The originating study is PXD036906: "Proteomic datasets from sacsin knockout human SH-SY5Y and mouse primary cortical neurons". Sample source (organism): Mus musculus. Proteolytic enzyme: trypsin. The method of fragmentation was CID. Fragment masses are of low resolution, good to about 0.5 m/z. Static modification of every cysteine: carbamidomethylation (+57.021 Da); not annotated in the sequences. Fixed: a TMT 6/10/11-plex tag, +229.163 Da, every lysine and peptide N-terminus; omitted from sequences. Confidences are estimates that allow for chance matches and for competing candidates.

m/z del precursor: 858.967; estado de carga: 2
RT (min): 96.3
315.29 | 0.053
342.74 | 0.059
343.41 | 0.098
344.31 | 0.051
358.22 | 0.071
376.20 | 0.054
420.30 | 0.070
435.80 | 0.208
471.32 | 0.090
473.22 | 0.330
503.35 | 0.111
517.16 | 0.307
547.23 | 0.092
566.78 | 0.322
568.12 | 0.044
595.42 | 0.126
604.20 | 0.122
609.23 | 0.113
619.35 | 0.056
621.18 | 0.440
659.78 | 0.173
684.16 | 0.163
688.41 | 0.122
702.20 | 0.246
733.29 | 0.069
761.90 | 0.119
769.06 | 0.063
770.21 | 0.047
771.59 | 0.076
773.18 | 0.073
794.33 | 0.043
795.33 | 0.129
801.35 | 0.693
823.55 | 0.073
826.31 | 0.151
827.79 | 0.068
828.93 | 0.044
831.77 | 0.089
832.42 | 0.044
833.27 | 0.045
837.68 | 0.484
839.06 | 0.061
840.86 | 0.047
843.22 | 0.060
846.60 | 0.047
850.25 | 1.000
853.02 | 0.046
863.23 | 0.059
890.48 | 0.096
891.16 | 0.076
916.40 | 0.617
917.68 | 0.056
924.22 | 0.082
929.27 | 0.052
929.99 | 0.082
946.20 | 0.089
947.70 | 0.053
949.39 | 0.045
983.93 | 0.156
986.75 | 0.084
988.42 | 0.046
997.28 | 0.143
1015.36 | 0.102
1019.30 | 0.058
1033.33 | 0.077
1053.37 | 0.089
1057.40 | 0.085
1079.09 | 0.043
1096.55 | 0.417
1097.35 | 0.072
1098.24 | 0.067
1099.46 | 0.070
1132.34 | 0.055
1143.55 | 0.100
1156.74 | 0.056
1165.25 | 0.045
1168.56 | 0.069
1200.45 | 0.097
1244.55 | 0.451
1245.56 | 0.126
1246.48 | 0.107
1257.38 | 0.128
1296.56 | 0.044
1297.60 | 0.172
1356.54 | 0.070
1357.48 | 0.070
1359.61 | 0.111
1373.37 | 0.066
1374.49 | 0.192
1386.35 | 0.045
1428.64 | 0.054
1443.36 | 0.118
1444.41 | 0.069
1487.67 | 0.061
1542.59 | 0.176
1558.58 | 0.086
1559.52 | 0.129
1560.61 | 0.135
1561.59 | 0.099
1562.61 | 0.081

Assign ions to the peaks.
621.18 = y4 | 916.40 = y7 +PVV | 1015.36 = y8 +V | 1143.55 = y9 +Q | 1244.55 = y10 +T | 1359.61 = y11 +D | 358.22 = b1 +Q | 473.22 = b2 +D | 702.20 = b4 +TQ | 801.35 = b5 +V | 1096.55 = b8 +PVV | 1356.54 = b10 +PY | 1542.59 = b11 +W | 604.20 = y4-NH3 | 684.16 = b4-H2O | 850.25 = precursor-H2O^2 | 1245.56 = y10 iso1 | 1357.48 = b10 iso1

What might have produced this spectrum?
  QDTQVPVVPYWR (prob. 99%)